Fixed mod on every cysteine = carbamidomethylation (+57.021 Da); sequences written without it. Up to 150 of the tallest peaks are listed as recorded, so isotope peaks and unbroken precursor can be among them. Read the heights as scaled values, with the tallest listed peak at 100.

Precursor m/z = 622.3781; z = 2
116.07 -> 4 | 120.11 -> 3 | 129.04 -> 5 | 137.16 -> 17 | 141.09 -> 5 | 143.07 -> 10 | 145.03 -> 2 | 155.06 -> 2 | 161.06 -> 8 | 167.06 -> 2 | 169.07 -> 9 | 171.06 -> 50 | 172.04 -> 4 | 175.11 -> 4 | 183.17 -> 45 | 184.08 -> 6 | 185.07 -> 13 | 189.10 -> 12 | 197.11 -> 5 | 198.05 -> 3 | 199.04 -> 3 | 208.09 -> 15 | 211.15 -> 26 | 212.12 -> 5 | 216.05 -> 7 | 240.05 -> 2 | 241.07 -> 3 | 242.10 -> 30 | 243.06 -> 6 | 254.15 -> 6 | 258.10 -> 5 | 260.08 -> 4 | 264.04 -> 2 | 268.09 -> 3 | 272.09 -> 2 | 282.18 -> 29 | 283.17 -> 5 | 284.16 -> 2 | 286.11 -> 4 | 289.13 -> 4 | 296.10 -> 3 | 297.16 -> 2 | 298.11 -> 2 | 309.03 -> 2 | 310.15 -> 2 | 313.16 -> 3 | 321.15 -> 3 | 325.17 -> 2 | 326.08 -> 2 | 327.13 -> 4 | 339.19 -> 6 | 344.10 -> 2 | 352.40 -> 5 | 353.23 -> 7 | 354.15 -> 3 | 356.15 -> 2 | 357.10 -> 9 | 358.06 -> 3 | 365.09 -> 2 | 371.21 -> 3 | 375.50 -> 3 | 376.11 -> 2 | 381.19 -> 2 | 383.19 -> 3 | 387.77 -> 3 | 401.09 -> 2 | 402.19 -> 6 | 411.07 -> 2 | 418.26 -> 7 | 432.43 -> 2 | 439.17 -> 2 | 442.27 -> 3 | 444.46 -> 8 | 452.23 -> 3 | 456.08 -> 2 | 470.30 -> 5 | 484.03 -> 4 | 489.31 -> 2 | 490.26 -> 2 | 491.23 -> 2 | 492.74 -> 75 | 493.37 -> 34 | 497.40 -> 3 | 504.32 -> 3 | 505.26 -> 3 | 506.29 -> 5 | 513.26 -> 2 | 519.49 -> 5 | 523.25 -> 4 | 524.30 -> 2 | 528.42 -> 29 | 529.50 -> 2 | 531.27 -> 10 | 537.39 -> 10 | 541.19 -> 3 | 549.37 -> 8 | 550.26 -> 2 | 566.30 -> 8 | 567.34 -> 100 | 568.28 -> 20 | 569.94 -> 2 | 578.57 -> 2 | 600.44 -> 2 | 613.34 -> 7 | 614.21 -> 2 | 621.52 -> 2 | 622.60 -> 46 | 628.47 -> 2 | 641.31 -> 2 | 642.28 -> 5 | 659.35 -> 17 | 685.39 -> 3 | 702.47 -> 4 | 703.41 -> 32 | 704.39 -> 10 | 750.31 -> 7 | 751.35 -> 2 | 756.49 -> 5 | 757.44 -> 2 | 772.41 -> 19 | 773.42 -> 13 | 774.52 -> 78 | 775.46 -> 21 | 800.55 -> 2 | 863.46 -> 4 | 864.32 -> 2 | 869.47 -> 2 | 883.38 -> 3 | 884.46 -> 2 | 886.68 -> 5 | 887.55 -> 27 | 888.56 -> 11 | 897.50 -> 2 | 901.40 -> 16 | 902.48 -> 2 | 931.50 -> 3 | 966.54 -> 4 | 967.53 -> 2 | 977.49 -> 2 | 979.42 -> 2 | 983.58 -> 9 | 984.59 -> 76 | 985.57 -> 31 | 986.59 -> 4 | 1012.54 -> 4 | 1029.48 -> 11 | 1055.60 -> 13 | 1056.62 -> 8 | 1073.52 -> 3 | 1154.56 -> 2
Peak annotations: [(185.07, "y1+ +R[Label:13C(6)15N(4)]"), (286.11, "y2+ +T"), (567.34, "y5+ +PLA"), (703.41, "y6+ +K[Label:13C(6)15N(2)]"), (774.52, "y7+ +A"), (984.59, "y9+ +PI"), (492.74, "y9++"), (1055.60, "y10+ +A"), (528.42, "y10++"), (189.10, "b2+ +ST"), (260.08, "b3+ +A"), (541.19, "b6+ +PIA"), (167.06, "y1-H2O+"), (685.39, "y6-H2O+"), (171.06, "b2-H2O+"), (242.10, "b3-H2O+"), (523.25, "b6-H2O+"), (659.35, "b7-H2O+"), (161.06, "a2+"), (442.27, "a5+"), (357.10, "y3+ or b4+"), (887.55, "y8+ or b9+"), (568.28, "y5+ isotope"), (704.39, "y6+ isotope"), (775.46, "y7+ isotope"), (985.57, "y9+ isotope"), (1056.62, "y10+ isotope")]
Peptide: STAPIAK[Label:13C(6)15N(2)]PLATR[Label:13C(6)15N(4)] [0.99]
Modified residues: a heavy SILAC label on K7 and a heavy SILAC label on R12
Elemental formula: C42[13C]12H96N10[15N]6O16
Matched intensity: 49%
From protein: Polycomb protein SUZ12 (SUZ12, Q15022)
Location: 369-380
Neutral mass: 1242.742 Da

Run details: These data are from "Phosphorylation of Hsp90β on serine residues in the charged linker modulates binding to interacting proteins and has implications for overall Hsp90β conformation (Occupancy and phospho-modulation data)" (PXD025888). Sample from Homo sapiens. For these measurements the instrument was Orbitrap Fusion. Fragments were measured at unit resolution, so match them within 0.5 m/z.